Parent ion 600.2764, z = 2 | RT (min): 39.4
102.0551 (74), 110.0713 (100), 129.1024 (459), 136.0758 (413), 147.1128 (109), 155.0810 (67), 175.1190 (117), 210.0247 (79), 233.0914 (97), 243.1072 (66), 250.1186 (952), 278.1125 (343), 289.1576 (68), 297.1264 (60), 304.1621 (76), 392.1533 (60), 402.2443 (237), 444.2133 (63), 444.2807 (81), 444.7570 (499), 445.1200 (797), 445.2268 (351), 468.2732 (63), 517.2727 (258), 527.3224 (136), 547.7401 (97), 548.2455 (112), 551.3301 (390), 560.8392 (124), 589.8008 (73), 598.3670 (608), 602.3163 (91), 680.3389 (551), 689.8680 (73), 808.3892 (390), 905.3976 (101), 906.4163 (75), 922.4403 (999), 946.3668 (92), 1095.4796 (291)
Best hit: NYNQYDLNR (99%)
Mods: none
Formula: C51H74N16O18
Theoretical neutral mass: 1198.5367 Da
Error: +1.3 ppm
Share of listed intensity explained: 47%
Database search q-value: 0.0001
Species: Homo sapiens
Peptide ends: one end was not made by the enzyme
Explained peaks: 136.08: immonium Y, 175.12: y(1), 243.11: NQ internal, 250.12: a(2), 278.11: b(2), 289.16: y(2), 392.15: b(3), 402.24: y(3), 517.27: y(4), 680.34: y(5), 808.39: y(6), 905.40: y(7)-17, 922.44: y(7)

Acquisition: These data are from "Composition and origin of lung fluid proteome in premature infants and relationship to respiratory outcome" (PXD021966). The sample under study is from Homo sapiens. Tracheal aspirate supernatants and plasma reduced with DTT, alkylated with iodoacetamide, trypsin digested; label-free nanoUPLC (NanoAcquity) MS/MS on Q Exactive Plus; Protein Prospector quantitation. Sample conditions: material: tracheal aspirate; clinical group: intubated premature infant with lung injury. Protease used: trypsin. Fragmentation used: HCD.